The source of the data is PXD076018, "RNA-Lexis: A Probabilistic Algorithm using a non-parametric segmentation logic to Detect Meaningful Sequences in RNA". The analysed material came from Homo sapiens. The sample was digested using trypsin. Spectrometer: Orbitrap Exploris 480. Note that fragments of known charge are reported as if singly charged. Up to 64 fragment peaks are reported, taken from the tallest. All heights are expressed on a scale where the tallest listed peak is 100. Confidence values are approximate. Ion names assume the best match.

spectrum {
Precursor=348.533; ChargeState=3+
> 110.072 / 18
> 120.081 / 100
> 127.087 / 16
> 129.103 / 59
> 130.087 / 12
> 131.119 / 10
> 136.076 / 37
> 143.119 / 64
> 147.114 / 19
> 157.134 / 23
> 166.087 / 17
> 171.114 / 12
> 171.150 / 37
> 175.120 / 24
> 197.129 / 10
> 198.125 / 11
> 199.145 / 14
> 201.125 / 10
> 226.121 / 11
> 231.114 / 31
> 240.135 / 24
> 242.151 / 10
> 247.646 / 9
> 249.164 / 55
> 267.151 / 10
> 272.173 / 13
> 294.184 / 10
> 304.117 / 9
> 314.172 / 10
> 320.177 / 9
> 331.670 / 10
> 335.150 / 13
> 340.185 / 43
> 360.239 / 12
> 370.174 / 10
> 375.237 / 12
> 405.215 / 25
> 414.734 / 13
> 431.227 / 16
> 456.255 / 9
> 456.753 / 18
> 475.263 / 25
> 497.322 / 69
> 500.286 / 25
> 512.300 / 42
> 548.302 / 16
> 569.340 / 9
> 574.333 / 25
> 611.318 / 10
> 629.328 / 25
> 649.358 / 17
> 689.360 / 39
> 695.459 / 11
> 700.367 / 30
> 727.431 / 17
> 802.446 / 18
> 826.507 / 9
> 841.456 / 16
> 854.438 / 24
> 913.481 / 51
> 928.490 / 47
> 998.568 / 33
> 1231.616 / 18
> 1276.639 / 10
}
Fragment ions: 147.114 = y1 | 360.239 = y3 | 475.263 = y4 | 574.333 = y5 | 689.360 = y6 | 802.446 = y7 | 242.151 = b2 | 129.103 = y1-H2O | 130.087 = y1-NH3 | 913.481 = y8-NH3 | 456.753 = y8-H2O++
First choice: LQIDVDGRK [near certain, 99%]
Modifications: none; Theoretical neutral mass: 1042.5771 Da; Explained intensity: 20%; Cleavages seen: 6 of 8; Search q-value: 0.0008; Protein match: RNA cytosine C(5)-methyltransferase NSUN2 (NSUN2, Q08J23); Position in protein: 249-257; Order not shown by the fragments: L1-Q2, G7-R8